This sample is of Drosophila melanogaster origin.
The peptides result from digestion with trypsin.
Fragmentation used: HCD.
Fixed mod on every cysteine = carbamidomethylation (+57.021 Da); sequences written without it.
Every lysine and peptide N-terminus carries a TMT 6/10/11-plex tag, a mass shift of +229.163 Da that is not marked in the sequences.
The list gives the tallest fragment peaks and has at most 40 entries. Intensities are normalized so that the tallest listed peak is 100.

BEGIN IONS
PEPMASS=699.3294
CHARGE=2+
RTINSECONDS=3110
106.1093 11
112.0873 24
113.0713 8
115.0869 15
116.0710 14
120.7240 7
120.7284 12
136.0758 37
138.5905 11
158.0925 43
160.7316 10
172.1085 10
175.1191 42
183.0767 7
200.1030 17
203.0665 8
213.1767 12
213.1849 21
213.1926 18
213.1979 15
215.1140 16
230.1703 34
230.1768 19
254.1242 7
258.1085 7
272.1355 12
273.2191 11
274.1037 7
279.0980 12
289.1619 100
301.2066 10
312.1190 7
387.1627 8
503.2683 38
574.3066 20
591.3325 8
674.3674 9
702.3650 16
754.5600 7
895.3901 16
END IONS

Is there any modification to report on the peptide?
None to report.

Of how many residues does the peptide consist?
The peptide is 11 residues long.

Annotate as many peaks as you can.
175.12 -> y1 +R, 289.16 -> y3 +GG, 895.39 -> y8, 301.21 -> b1 +A, 503.27 -> b3 +SD, 574.31 -> b4 +A, 702.37 -> b5 +Q, 158.09 -> y1-NH3, 215.11 -> y2-NH3, 272.14 -> y3-NH3, 387.16 -> y4-NH3, 674.37 -> a5, 172.11 -> internal AQ-CO, 200.10 -> internal AQ, 203.07 -> internal SD, 258.11 -> internal QE, 274.10 -> internal SDA, 279.10 -> internal YD, 112.09 -> immonium R-NH3, 136.08 -> immonium Y, 230.17 -> whole tag

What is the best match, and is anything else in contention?
* ASDAQEYDGGR [0.99]